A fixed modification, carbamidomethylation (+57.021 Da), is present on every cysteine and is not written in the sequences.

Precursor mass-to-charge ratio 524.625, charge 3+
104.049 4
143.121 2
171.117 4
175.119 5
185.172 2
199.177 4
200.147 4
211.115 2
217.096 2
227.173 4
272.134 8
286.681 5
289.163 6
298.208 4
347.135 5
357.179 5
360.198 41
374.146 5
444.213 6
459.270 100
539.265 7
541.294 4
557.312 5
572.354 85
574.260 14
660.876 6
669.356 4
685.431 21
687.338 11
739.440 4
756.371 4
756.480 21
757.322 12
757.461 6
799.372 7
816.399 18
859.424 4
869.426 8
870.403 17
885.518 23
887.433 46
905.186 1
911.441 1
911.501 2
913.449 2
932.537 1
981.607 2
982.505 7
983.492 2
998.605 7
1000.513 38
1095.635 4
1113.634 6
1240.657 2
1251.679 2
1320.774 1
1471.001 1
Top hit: ISMQNLEALLVANR (99%)
PTMs: none; Monoisotopic mass: 1570.8501 Da; Share of listed intensity explained: 81%; Bonds covered: 9 of 13; Source protein: Testis specific 10 (TSGA10, A0A8D1HWX1); Position in protein: 756-769; Organism: Sus scrofa; Precursor neutral mass: 1570.853 Da; Order not shown by the fragments: I1-N5
Fragment annotation:
175.119	y1
289.163	y2
360.198	y3
459.270	y4
572.354	y5
286.681	y5²⁺
685.431	y6
756.480	y7
885.518	y8
998.605	y9
574.260	b5
687.338	b6
816.399	b7
887.433	b8
1000.513	b9
272.134	y2-NH3
739.440	y7-NH3
1095.635	y10-NH3
799.372	b7-NH3
869.426	b8-H2O
870.403	b8-NH3
982.505	b9-H2O
983.492	b9-NH3
357.179	int(NLE)

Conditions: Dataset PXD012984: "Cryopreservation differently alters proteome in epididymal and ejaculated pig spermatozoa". The sample was taken from Sus scrofa domesticus. Conditions of this sample: material: spermatozoa. Protease for the digest: trypsin. The peptides were measured on TripleTOF 5600.